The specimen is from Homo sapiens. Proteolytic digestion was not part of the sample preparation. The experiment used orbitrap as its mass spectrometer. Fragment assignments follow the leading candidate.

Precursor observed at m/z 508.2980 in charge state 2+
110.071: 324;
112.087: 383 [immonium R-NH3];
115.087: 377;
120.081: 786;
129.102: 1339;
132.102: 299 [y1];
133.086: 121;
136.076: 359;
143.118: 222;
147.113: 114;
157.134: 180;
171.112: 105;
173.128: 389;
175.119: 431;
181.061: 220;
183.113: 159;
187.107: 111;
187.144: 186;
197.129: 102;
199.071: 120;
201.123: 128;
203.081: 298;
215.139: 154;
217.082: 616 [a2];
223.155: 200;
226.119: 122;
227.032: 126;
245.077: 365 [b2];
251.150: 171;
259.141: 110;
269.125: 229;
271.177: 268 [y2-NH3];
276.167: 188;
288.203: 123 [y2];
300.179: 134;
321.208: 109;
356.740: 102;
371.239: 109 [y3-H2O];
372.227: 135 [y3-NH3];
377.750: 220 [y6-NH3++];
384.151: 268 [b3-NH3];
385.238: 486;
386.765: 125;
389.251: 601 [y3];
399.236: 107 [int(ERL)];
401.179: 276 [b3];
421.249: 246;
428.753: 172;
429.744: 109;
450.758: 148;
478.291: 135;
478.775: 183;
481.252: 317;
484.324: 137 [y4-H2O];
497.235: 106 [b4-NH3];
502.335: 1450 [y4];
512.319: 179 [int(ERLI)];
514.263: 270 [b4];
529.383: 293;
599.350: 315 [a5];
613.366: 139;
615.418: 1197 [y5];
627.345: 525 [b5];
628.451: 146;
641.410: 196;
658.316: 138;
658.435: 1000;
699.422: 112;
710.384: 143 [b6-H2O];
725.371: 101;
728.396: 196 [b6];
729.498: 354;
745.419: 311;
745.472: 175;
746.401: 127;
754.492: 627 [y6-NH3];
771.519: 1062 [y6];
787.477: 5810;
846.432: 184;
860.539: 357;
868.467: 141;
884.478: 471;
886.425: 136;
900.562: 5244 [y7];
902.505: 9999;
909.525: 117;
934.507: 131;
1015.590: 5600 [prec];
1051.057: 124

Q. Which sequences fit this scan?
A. DERLITRL
Est. probability: 98%
Likely also present: GVMTVLIKR, charge 2, m/z 508.82; its peaks: 175.119 -> y1, 529.383 -> y4, 628.451 -> y5, 729.498 -> y6, 860.539 -> y7